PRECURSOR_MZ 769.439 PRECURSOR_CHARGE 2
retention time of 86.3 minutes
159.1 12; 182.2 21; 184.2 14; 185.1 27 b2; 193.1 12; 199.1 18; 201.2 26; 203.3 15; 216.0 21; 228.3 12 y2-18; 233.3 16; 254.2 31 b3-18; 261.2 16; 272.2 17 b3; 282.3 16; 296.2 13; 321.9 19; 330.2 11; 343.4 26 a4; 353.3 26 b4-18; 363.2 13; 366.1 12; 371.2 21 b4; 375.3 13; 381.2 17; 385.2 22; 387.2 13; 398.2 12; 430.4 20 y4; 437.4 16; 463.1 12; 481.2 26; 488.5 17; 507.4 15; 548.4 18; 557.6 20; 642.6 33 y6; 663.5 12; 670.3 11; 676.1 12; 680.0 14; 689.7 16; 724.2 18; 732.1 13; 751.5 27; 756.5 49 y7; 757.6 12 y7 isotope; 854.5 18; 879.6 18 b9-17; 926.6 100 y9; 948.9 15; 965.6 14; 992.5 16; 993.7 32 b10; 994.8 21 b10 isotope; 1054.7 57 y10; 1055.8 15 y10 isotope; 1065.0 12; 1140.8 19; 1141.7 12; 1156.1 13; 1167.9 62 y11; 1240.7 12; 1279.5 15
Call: ALSVLQGINPDLAAR
ID confidence: very high, 99%
Modified residues: none; Formula: C67H116N20O21; Calculated monoisotopic mass: 1536.8624 Da; Share of listed intensity explained: 44%; Protein: Arginine--tRNA ligase (argS, Q9RRC4); Organism: Deinococcus radiodurans; Precursor neutral mass: 1536.863 Da

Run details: Proteins were subjected to digestion with trypsin. The technique used to fragment the peptides was HCD. The fragment scans are low resolution (about ±0.5 m/z).